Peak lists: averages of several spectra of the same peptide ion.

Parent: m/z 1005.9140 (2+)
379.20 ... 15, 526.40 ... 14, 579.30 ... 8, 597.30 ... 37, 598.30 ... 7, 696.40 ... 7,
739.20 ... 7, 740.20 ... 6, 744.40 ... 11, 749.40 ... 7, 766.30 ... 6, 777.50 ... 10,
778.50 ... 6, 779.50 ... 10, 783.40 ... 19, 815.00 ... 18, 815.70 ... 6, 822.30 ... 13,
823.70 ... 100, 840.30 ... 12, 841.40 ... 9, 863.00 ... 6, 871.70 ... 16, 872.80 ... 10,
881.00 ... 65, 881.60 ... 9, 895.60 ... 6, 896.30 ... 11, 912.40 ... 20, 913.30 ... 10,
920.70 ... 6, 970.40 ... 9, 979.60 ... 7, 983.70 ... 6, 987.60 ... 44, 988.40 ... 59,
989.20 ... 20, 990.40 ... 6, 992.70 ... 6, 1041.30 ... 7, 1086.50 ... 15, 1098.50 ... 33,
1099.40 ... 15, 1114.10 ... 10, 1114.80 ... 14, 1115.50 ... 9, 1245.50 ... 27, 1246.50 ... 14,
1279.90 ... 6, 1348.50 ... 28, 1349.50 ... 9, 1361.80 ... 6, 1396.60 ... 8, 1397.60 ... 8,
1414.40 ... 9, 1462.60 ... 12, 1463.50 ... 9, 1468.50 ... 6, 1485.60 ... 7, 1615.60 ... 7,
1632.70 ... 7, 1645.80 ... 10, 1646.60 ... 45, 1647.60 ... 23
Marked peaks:
| m/z | ion |
|---|---|
| 379.20 | y3+ |
| 526.40 | y4+ |
| 579.30 | y5-H2O+ |
| 597.30 | y5+ |
| 598.30 | y5+ M+1 |
| 696.40 | y6+ |
| 749.40 | b7-NH3+ |
| 783.40 | y7+ |
| 815.00 | y15-H2O++ |
| 823.70 | y15++ |
| 881.00 | y16++ |
| 896.30 | b8-NH3+ |
| 912.40 | y8+ |
| 970.40 | b9+ |
| 1098.50 | y10+ |
| 1245.50 | y11+ |
| 1246.50 | y11+ M+1 |
| 1348.50 | y12+ |
| 1349.50 | y12+ M+1 |
| 1396.60 | b13-H2O+ |
| 1462.60 | y13+ |
| 1463.50 | y13+ M+1 |
| 1468.50 | b14-NH3+ |
| 1485.60 | b14+ |
| 1615.60 | b15-NH3+ |
| 1632.70 | b15+ |
| 1646.60 | y15+ |
| 1647.60 | y15+ M+1 |
Peptide matches:
1. YSNPSNCFGEESVAFCEK	near certain, 99%
Calculated mass: 2009.8135 Da
Source protein: Alpha-2-macroglobulin (A2m, P06238)
Location: 275-292
Taxon: Rattus norvegicus

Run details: Organism(s): Rattus norvegicus. Precursors were fragmented using CID. MS2 resolution: low (0.5 m/z tolerance).